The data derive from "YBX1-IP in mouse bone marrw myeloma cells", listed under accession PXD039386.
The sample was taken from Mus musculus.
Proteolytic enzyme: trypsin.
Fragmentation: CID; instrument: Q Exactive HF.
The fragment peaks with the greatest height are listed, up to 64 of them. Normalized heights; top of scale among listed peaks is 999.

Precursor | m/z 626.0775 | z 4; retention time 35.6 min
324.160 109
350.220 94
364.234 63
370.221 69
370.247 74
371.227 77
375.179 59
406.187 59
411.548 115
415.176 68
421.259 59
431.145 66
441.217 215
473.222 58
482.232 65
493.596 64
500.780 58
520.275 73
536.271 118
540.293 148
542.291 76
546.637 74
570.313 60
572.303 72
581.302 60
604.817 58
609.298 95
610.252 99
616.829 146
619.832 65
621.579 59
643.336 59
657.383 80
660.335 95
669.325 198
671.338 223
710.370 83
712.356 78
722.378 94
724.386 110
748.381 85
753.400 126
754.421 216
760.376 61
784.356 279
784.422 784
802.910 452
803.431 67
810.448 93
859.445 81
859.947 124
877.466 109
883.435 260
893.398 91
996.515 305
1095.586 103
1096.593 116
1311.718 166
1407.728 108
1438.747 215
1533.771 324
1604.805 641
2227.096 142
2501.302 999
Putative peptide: KLQEDGLLADVSHVIVDEVHER
Probability correct: 99%
Formula: C108H177N31O37
Calculated monoisotopic mass: 2500.2922 Da
Cleavages seen: 15 of 21
Protein: ATP-dependent RNA helicase DHX29 (Dhx29, Q6PGC1)
Order taken from the database: K1-Q3, E4-G6, H20-R22
Peak identities: 441.217: y3, 540.293: y4, 669.325: y5, 784.356: y6, 883.435: y7, 996.515: y8, 1095.586: y9, 616.829: y10(2+), 411.548: y10(3+), 660.335: y11(2+), 1533.771: y13, 1604.805: y14, 802.910: y14(2+), 859.445: y15(2+), 370.247: b3, 671.338: b6, 784.422: b7, 542.291: b10(2+), 753.400: b14(2+), 621.579: parent-H2O(4+), 2501.302: parent, 350.220: internal HVI, 859.947: y15(2+) iso1, 1096.593: y9 iso1